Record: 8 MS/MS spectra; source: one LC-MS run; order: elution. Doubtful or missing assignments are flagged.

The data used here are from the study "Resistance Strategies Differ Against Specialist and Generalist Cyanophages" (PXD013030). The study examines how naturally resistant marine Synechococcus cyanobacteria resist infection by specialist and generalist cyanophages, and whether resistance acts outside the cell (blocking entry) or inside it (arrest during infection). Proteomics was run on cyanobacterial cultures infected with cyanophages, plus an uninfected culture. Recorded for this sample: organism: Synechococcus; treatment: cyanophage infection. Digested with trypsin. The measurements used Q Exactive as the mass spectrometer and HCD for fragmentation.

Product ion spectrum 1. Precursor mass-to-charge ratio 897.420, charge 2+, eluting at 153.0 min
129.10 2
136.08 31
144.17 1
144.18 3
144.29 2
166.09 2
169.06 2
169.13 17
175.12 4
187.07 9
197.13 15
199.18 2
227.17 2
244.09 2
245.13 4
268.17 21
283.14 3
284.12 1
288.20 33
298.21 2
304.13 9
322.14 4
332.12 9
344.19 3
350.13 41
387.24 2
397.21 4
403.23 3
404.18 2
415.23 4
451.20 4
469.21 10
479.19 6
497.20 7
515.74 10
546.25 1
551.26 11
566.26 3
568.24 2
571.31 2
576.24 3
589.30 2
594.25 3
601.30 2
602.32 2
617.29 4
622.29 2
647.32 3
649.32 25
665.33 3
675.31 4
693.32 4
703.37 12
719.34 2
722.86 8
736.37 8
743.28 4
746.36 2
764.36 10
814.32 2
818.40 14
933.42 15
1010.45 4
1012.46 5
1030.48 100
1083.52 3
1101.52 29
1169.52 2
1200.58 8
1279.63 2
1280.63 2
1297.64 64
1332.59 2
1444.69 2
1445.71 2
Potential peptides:
- EGYFPVAPN(+0.98)DTAQDIR 0.99
Assigned peaks:
y1+	175.12
y2+	288.20
y3+	403.23
y5+	602.32
y6+	703.37
y7+	818.40
y8+	933.42
y9+	1030.48
y9++	515.74
y10+	1101.52
y10++	551.26
y11+	1200.58
y12+	1297.64
y12++	649.32
y13++	722.86
b2+	187.07
b3+	350.13
b4+	497.20
b5+	594.25
b6+	693.32
b7+	764.36
y9-H2O+	1012.46
y12-H2O+	1279.63
b2-H2O+	169.06
b3-H2O+	332.12
b4-H2O+	479.19
b5-H2O+	576.24
b6-H2O+	675.31
a3+	322.14
a4+	469.21
a5+	566.26
a6+	665.33
a7+	736.37
PV-CO internal	169.13
PV internal	197.13
QD internal	244.09
FP internal	245.13
PVA internal	268.17
FPV internal	344.19
FPVA internal	415.23
Y immonium	136.08
y12-H2O+ 13C	1280.63

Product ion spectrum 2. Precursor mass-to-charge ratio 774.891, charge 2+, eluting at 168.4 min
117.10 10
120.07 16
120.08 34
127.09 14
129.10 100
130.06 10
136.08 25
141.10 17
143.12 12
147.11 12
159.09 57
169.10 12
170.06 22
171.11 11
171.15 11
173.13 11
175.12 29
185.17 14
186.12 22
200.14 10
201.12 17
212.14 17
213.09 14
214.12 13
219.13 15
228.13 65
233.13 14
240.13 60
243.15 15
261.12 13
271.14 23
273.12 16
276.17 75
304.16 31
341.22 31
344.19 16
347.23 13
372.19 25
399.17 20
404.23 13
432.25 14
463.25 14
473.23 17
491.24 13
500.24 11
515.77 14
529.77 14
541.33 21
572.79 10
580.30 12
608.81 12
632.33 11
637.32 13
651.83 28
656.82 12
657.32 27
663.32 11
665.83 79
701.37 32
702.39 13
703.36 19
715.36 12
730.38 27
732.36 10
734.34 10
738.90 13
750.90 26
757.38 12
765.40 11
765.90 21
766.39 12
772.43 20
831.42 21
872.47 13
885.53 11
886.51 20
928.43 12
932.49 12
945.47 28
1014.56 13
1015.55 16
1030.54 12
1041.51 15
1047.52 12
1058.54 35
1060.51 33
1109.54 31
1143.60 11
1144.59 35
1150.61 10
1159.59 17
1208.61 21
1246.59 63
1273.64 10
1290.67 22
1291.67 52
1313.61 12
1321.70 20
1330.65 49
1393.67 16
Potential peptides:
- WPDPVHVNITGGGVT 0.99
Assigned peaks:
y1+	120.07
y2+	219.13
y6+	491.24
y12+	1150.61
b3+	399.17
b6+	732.36
b7+	831.42
b8+	945.47
b8++	473.23
b9+	1058.54
b9++	529.77
b10+	1159.59
b10++	580.30
b11++	608.81
b12+	1273.64
b12++	637.32
b13+	1330.65
b13++	665.83
b14++	715.36
y2-H2O+	201.12
y5-H2O+	372.19
b8-NH3+	928.43
b9-NH3+	1041.51
b13-NH3+	1313.61
b13-H2O++	656.82
b13-NH3++	657.32
prec-H2O++	765.90
prec-NH3++	766.39
GGV internal	214.12
GGGV internal	271.14
TGGG internal	273.12
W immonium	159.09

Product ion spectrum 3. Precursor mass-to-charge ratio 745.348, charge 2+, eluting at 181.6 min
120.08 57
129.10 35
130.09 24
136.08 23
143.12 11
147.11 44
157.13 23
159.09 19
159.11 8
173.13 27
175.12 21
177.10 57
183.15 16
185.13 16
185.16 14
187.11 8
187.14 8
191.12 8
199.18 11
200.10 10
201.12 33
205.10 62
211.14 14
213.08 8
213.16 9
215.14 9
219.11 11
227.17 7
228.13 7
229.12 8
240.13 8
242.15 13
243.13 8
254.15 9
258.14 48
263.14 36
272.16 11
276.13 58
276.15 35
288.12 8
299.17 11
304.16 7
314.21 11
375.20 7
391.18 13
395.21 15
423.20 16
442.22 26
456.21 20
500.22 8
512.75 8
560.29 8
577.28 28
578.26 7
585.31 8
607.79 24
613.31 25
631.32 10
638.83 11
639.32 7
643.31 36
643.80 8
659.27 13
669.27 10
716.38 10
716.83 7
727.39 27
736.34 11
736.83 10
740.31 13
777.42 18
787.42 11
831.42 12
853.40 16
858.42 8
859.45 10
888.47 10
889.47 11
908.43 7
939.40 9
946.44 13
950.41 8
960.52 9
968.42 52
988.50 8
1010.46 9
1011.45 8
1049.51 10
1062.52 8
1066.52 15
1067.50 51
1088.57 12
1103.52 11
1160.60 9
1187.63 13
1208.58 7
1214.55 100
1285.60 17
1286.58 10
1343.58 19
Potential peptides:
- GFAFVDLANAADEK and a sodium ion in place of a proton (+21.982 Da), position not fixed by the fragments 0.90
Assigned peaks:
y1+	147.11
y2+	276.15
y6+	669.27
y7+	740.31
y8+	853.40
y9+	968.42
y10+	1067.50
y11++	607.79
y12+	1285.60
y12++	643.31
b2+	205.10
b3+	276.13
b4+	423.20
b12+	1214.55
b13+	1343.58
y1-H2O+	129.10
y1-NH3+	130.09
y2-H2O+	258.14
y9-H2O+	950.41
a2+	177.10
a4+	395.21
prec-H2O++	736.34
prec-NH3++	736.83
LA-CO internal	157.13
LA internal	185.13
FA-CO internal	191.12
DL-CO internal	201.12
FA internal	219.11
DL internal	229.12
LAN internal	299.17
F immonium	120.08

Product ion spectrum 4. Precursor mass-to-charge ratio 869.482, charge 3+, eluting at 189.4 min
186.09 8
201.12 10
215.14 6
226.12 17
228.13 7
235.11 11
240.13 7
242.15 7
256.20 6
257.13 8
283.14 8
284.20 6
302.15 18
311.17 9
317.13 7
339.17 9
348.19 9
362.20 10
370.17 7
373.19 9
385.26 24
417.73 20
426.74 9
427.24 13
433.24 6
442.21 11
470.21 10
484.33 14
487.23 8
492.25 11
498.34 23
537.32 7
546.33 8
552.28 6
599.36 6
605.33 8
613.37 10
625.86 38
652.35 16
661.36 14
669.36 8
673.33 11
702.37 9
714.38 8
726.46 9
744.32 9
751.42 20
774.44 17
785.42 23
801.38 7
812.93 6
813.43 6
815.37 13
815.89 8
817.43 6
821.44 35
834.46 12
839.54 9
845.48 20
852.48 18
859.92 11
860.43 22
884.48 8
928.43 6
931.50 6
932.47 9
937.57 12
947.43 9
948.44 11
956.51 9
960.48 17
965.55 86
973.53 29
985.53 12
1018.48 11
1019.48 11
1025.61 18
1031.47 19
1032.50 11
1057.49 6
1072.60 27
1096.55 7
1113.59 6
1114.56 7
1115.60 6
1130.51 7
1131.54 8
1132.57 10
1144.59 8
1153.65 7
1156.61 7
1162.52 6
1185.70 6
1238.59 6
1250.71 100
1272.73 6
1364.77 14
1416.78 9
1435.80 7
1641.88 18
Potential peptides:
- (+57.02)-VRNPGAVTLPQGSSLVQAIDLAGGTK 0.70
Assigned peaks:
y4+	362.20
y5+	433.24
y6+	546.33
y7+	661.36
y8+	774.44
y9+	845.48
y10+	973.53
y11+	1072.60
y12+	1185.70
y13+	1272.73
y15+	1416.78
y17+	1641.88
y17++	821.44
b3+	427.24
b6+	652.35
b7+	751.42
b8+	852.48
b8++	426.74
b9+	965.55
y10-NH3+	956.51
y17-NH3++	812.93
b8-H2O+	834.46
b8-H2O++	417.73
b14-H2O++	702.37
AGG internal	186.09
PGA internal	226.12
GAV internal	228.13
LAG internal	242.15
PQG internal	283.14
PQGS internal	370.17
y17-NH3++ 13C	813.43

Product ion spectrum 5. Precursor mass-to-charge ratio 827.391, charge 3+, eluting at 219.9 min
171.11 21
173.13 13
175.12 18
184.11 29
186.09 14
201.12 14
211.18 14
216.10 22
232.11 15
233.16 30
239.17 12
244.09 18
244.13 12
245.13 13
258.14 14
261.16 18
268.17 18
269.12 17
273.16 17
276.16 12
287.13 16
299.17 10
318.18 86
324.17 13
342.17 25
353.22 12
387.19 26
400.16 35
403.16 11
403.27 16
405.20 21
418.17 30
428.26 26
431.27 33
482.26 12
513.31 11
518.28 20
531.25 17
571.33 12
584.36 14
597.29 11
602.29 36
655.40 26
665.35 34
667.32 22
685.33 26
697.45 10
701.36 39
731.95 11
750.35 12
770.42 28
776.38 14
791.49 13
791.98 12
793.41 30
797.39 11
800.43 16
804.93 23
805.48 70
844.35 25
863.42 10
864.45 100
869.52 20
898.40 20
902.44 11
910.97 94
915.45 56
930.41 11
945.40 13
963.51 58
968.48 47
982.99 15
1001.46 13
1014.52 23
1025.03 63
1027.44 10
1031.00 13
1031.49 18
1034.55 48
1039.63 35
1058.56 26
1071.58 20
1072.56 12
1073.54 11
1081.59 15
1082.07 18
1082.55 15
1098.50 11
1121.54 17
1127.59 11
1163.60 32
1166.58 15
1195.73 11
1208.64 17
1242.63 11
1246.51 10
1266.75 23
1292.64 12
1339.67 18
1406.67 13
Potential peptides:
- AGGTMPAVMNAANEEAVAQFLEEK isolated at M+2 0.90
- AGGTMPAVMNAAN(+0.98)EEAVAQFLEEK isolated at M+1 0.10
The extra dalton could be deamidation or an isotope peak.
Assigned peaks (first sequence):
y2+	276.16
y3+	405.20
y4+	518.28
y5+	665.35
y6+	793.41
y7+	864.45
y8+	963.51
y8++	482.26
y9+	1034.55
y10+	1163.60
y11+	1292.64
y12+	1406.67
y19++	1031.00
b3+	186.09
b4+	287.13
b5+	418.17
b8+	685.33
b10+	930.41
b11+	1001.46
y2-H2O+	258.14
y3-H2O+	387.19
y6-NH3+	776.38
b4-H2O+	269.12
b5-H2O+	400.16
b8-H2O+	667.32
GGT internal	216.10
PAV internal	268.17
VAQ internal	299.17

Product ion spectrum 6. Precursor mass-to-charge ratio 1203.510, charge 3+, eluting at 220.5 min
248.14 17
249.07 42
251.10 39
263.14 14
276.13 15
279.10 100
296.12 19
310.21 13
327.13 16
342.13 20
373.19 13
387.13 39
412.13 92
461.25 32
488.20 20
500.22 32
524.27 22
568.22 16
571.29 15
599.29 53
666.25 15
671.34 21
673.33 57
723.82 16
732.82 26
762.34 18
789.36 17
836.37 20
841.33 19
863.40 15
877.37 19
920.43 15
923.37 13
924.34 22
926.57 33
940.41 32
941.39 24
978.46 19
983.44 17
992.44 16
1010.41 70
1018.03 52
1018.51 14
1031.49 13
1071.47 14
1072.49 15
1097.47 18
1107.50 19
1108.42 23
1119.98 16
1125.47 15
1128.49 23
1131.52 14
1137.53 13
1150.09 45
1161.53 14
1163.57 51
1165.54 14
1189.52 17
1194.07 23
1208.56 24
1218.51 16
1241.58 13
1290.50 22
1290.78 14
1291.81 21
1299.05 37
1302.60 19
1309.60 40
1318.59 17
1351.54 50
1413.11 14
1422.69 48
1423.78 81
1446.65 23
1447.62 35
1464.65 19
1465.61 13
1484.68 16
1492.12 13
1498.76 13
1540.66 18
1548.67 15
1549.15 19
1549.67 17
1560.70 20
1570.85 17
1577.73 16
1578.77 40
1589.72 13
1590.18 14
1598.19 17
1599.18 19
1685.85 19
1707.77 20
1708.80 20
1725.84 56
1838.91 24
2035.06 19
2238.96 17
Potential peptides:
- QFPNDSHDPSPLELFC(+57.02)EQNPDEPEC(+57.02)LVYDD isolated at M+2 0.90
Assigned peaks:
y2+	249.07
y3+	412.13
y8+	1010.41
y11+	1351.54
b2+	276.13
b3+	373.19
b8+	941.39
b10+	1125.47
b13+	1464.65
b13++	732.82
b14+	1577.73
b14++	789.36
b18++	1071.47
b19++	1128.49
b22++	1299.05
b25++	1492.12
b26++	1548.67
b27++	1598.19
b8-H2O+	923.37
b8-NH3+	924.34
b10-NH3+	1108.42
b12-NH3+	1318.59
b13-H2O+	1446.65
b13-NH3+	1447.62
b13-H2O++	723.82
b14-NH3+	1560.70
b15-NH3+	1707.77
b19-NH3+	2238.96
b19-NH3++	1119.98
a2+	248.14
a10+	1097.47
PND internal	327.13
PDE internal	342.13
PEC(+57.02) internal	387.13
PEC(+57.02)L internal	500.22
PSPLE internal	524.27
PDEPE internal	568.22
PEC(+57.02)LV internal	599.29
PNDSHD internal	666.25

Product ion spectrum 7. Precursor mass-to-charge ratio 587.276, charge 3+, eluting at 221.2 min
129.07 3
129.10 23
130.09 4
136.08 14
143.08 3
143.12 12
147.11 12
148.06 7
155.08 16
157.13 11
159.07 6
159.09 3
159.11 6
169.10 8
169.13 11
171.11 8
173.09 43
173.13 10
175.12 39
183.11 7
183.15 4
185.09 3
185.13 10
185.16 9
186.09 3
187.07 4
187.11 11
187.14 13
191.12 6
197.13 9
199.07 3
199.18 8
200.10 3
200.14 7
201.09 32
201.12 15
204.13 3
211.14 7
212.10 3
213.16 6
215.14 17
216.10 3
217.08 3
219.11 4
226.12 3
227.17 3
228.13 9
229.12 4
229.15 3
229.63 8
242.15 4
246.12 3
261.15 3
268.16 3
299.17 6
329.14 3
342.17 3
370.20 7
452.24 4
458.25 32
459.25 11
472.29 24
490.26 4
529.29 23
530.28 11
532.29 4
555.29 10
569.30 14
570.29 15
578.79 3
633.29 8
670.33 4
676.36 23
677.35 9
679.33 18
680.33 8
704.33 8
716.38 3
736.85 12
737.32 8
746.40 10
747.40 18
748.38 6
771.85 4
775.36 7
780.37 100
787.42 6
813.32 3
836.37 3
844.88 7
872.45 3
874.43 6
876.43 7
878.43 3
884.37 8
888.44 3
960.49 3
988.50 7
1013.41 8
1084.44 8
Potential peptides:
- AESDAQIFEAFAPWR + a sodium ion in place of a proton (+21.982 Da) (site open) 0.90
Assigned peaks:
y1+	175.12
y3+	458.25
y3++	229.63
y4+	529.29
y5+	676.36
y6+	747.40
y7+	876.43
y12++	736.85
y13++	780.37
y14++	844.88
b2+	201.09
b7+	737.32
b8+	884.37
b9+	1013.41
b10+	1084.44
y13-NH3++	771.85
y14-NH3++	836.37
a2+	173.09
W immonium	159.09

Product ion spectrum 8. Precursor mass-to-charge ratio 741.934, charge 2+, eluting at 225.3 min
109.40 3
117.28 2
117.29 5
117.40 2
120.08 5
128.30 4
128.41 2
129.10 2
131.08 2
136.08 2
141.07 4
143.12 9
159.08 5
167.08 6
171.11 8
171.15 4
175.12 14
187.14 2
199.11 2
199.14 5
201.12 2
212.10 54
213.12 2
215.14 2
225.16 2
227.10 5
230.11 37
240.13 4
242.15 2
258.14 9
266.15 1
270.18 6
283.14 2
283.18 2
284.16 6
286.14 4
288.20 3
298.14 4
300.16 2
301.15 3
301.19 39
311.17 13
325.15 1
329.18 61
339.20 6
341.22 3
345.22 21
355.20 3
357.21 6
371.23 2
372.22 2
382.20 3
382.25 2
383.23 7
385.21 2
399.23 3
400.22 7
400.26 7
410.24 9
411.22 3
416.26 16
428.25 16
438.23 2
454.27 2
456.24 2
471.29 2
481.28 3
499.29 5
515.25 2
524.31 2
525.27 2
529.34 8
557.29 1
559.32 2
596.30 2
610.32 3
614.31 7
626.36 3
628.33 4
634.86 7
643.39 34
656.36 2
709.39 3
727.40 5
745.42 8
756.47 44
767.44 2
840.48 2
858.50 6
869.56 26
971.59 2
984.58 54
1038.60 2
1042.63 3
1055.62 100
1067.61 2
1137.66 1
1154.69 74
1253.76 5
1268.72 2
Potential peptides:
- ASAVVADILNIAGIR 0.99
Assigned peaks:
y1+	175.12
y2+	288.20
y3+	345.22
y4+	416.26
y5+	529.34
y6+	643.39
y7+	756.47
y8+	869.56
y9+	984.58
y10+	1055.62
y11+	1154.69
y12+	1253.76
b2+	159.08
b3+	230.11
b4+	329.18
b5+	428.25
b6+	499.29
b7+	614.31
b8+	727.40
b9+	840.48
b11+	1067.61
y6-NH3+	626.36
y10-NH3+	1038.60
y11-NH3+	1137.66
b2-H2O+	141.07
b3-H2O+	212.10
b4-H2O+	311.17
b5-H2O+	410.24
b6-H2O+	481.28
b7-H2O+	596.30
b8-H2O+	709.39
a2+	131.08
a4+	301.19
a5+	400.26
a6+	471.29
AV-CO internal	143.12
AV internal	171.11
VV-CO internal	171.15
VV internal	199.14
SAV-H2O internal	240.13
IAG internal	242.15
SAV internal	258.14
AVV internal	270.18
VAD internal	286.14
ADI internal	300.16
ILN internal	341.22
SAVV internal	357.21
VVAD internal	385.21
DILN internal	456.24